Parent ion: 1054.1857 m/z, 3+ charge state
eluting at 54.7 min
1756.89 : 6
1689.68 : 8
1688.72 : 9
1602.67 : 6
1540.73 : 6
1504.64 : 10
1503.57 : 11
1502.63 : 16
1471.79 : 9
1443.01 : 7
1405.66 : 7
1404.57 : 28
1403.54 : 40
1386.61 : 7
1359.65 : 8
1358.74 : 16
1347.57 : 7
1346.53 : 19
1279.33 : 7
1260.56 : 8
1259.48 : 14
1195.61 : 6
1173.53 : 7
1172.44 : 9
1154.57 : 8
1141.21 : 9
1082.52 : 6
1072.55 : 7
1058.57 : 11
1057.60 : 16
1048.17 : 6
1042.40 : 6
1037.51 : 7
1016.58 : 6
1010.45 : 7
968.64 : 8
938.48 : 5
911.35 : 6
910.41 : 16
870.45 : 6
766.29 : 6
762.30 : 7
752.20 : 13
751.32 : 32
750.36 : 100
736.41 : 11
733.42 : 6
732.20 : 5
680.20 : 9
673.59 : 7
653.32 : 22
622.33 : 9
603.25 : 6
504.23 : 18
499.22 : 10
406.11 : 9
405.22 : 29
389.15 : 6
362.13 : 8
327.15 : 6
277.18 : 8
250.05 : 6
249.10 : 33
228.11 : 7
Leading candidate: YIQVVYLHNNNISVVGSSDFC(cam)PPGHNTK picked at isotope +1, 0.90
Modified residues: carbamidomethylation on C21; Elemental formula: C140H211N39O43S; Calculated mass: 3158.5244 Da; Taxon: Homo sapiens; Measured neutral mass: 3159.535 Da (M+1 peak); Order not shown by the fragments: Y1-I2, S13-V14, P23-G24, N26-K28
Peak labels: 249.10 is a2; 277.18 is b2; 327.15 is y6(2+); 362.13 is y3; 405.22 is b3; 406.11 is b3 iso1; 499.22 is y4; 504.23 is b4; 603.25 is b5; 653.32 is y6; 680.20 is b11(2+); 733.42 is y7-17; 736.41 is b12(2+); 750.36 is y7; 751.32 is y7 iso1; 766.29 is b6; 910.41 is y8; 911.35 is y8 iso1; 1016.58 is b8; 1057.60 is y9; 1058.57 is y9 iso1; 1072.55 is y20(2+); 1141.21 is y21(2+); 1154.57 is y10-18; 1172.44 is y10; 1173.53 is y10 iso1; 1259.48 is y11; 1260.56 is y11 iso1; 1279.33 is y23(2+); 1346.53 is y12; 1347.57 is y12 iso1; 1358.74 is b11; 1359.65 is b11 iso1; 1386.61 is y13-17; 1403.54 is y13; 1404.57 is y13 iso1; 1471.79 is b12; 1502.63 is y14; 1503.57 is y14 iso1; 1540.73 is b13-18; 1688.72 is y16; 1689.68 is y16 iso1; 1756.89 is b15

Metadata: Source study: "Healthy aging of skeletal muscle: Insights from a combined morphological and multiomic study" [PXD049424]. Species: Homo sapiens. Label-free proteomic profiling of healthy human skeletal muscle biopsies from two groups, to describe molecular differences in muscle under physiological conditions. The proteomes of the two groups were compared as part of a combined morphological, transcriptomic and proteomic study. Conditions of this sample: material: skeletal muscle biopsy; clinical group: healthy (no neuromuscular disorder); extract: whole tissue protein lysate, tryptic digest. Peptides were generated by digestion with trypsin. MS/MS on Orbitrap Fusion Lumos, fragmentation by HCD. Low-resolution MS/MS; allow 0.5 m/z on fragment masses.